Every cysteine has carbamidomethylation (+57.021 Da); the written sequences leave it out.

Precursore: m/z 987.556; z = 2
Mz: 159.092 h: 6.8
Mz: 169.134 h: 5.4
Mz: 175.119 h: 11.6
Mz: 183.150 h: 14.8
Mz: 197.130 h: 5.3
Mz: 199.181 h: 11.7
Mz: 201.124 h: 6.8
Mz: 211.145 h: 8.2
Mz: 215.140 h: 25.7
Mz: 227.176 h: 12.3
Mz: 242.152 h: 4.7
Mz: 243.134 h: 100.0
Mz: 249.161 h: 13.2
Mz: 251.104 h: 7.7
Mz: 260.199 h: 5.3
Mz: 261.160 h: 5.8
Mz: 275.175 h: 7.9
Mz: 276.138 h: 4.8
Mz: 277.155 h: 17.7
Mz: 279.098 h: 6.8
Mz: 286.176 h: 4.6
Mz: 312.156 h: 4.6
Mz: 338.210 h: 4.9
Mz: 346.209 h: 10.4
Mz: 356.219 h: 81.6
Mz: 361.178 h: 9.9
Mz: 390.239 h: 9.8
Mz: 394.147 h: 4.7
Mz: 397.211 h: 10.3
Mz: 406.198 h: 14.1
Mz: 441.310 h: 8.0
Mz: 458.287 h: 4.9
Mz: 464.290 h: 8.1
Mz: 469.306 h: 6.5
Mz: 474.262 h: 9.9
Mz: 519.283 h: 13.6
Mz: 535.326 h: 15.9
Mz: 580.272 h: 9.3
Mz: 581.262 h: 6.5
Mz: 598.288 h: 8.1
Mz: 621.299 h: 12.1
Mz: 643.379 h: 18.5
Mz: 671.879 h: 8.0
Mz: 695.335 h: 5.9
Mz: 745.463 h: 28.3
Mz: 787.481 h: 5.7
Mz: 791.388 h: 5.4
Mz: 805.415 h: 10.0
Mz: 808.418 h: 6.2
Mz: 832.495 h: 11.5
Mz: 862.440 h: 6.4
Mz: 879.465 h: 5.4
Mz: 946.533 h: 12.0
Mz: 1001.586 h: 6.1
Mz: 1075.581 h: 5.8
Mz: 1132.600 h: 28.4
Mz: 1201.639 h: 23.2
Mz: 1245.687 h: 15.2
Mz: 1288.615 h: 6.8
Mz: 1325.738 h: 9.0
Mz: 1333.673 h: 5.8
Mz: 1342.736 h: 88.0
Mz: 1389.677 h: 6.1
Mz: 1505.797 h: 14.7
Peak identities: 260.20: y2 +LK, 464.29: y4 +GF, 535.33: y5 +A, 745.46: y7 +PI, 832.50: y8 +S, 946.53: y9 +N, 1075.58: y10 +E, 1132.60: y11 +G, 1245.69: y12 +L, 1342.74: y13 +P, 671.88: y13 2+, 1505.80: y14 +Y, 243.13: b2 +LE, 356.22: b3 +L, 469.31: b4 +L, 390.24: y3-NH3, 338.21: b3-H2O, 215.14: a2, 441.31: a4, 183.15: internal PL-CO, 199.18: internal LL-CO, 211.15: internal PL, 227.18: internal LL, 242.15: internal IAG, 249.16: internal LY-CO, 261.16: internal FL, 277.16: internal LY, 397.21: internal PLGE, 519.28: internal ELLY, 598.29: internal PLGENS
Proposed sequence: LELLYPLGENSPIAGFLK
Confidence: almost certain
Modifications: none | Monoisotopic mass: 1973.0874 Da | Matched intensity: 69% | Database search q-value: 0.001 | Measured neutral mass: 1973.097 Da | Order taken from the database: L1-E2, P12-I13, G15-F16, L17-K18

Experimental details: Digest: trypsin. For these measurements the instrument was Orbitrap Fusion Lumos.